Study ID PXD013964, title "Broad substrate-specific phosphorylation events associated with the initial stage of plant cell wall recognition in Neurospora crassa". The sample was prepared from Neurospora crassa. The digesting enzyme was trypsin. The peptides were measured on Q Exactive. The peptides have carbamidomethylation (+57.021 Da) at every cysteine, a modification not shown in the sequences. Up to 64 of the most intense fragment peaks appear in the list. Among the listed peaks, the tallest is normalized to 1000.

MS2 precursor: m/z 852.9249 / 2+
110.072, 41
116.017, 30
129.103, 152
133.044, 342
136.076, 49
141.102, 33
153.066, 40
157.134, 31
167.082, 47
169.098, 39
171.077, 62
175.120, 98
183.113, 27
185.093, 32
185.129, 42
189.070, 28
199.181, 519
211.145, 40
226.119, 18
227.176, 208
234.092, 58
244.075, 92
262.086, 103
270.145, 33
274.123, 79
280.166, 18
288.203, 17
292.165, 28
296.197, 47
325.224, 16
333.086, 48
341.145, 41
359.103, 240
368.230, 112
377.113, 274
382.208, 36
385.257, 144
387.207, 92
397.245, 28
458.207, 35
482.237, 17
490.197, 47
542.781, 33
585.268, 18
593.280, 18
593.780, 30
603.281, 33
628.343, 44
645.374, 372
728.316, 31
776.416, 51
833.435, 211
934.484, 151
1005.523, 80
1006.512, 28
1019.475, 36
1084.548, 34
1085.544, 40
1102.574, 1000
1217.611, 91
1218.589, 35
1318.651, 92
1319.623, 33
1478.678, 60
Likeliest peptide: IICTDPATGMPYPLR 99%
Theoretical neutral mass: 1703.8375 Da
Intensity explained: 83%
Fragment ions: imm. C(cam) (133.044) | imm. Y (136.076) | int PA-28 (141.102) | int PA (169.098) | y(1) (175.120) | int GM (189.070) | a(2) (199.181) | int PL (211.145) | b(2) (227.176) | int CT-28 (234.092) | int CT-18 (244.075) | int CT (262.086) | int PAT (270.145) | int IC (274.123) | y(2) (288.203) | int CTD-18 (359.103) | y(3)-17 (368.230) | int CTD (377.113) | y(3) (385.257) | b(3) (387.207) | int PATGM (458.207) | int ICTD (490.197) | y(10)-18^2+ (542.781) | b(5)-18 (585.268) | b(5) (603.281) | y(5)-17 (628.343) | y(5) (645.374) | y(6) (776.416) | y(7) (833.435) | y(8) (934.484) | y(9) (1005.523) | y(10)-17 (1085.544) | y(10) (1102.574) | y(11) (1217.611) | y(12) (1318.651) | y(13) (1478.678)